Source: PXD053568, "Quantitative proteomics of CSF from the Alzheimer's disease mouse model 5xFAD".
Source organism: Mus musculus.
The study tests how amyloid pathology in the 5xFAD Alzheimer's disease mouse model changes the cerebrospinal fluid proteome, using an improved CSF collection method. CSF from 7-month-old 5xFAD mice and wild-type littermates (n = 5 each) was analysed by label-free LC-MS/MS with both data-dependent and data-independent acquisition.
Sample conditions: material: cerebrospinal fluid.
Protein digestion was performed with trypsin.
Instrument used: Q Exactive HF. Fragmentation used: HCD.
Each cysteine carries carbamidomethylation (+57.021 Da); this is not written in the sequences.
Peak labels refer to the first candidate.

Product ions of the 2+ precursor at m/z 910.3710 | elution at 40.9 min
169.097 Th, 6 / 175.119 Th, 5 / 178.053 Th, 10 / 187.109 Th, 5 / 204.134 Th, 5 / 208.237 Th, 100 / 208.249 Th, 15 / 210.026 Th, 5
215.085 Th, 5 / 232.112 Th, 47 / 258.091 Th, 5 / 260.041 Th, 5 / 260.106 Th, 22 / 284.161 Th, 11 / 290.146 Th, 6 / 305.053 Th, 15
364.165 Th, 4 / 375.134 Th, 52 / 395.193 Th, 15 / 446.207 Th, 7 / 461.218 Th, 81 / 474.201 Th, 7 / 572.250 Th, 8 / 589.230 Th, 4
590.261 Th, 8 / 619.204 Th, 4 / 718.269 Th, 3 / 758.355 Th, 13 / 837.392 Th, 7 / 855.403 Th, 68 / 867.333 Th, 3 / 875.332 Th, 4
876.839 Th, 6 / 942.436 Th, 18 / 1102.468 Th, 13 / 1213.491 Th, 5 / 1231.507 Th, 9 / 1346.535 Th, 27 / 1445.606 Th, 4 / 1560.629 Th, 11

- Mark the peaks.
  204.134: y2
364.165: y3
461.218: y4
590.261: y5
758.355: y7
855.403: y8
942.436: y9
1102.468: y10
1231.507: y11
1346.535: y12
1445.606: y13
1560.629: y14
260.106: b2
375.134: b3
474.201: b4
589.230: b5
718.269: b6
187.109: y2-NH3
572.250: y5-H2O
837.392: y8-H2O
1213.491: y11-H2O
232.112: a2
446.207: a4
169.097: int. PA
258.091: int. PC
395.193: int. PPAE

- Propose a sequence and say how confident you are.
  CVDVDECSPPAEPCGK
Estimated probability: 0.99
Lower-ranked matches: none

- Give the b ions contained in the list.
  b2, b3, b4, b5 and b6.

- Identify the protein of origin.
  Fibulin-1 (Fbln1, Q08879), residues 356 to 371.

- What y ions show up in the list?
  y2, y3, y4, y5, y7, y8, y9, y10, y11, y12, y13 and y14.